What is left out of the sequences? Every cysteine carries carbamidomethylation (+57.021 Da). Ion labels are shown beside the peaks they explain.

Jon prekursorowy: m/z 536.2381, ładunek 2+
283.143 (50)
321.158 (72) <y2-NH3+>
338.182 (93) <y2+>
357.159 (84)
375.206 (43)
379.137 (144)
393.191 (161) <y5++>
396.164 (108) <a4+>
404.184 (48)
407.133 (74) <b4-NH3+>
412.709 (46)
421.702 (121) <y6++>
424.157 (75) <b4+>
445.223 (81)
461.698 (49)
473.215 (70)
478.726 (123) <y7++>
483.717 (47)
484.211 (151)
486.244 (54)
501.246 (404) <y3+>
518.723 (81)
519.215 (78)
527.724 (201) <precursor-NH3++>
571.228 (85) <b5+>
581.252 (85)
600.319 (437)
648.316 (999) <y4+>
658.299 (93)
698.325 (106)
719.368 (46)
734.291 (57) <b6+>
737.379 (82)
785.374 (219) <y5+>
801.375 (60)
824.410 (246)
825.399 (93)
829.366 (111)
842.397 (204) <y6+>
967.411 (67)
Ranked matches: {"DNGHFYYR": "near certain"}
Mods: none
Chemical formula: C49H62N14O14
Intensity explained: 55%
Precursor neutral mass: 1070.462 Da
Probably mixed in: TFSHPQMPK, charge 2, m/z 536.77; its peaks: y3+ = 375.206, b4+ = 473.215, y5+ = 600.319, b6+ = 698.325, y6+ = 737.379, y7+ = 824.410, b7+ = 829.366

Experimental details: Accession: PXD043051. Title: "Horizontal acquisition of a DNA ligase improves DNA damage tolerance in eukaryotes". Material from Adineta vaga was analysed. Sample conditions: material: whole animal soluble protein extract. Digestion enzyme: trypsin. The peptides were measured on timsTOF Pro.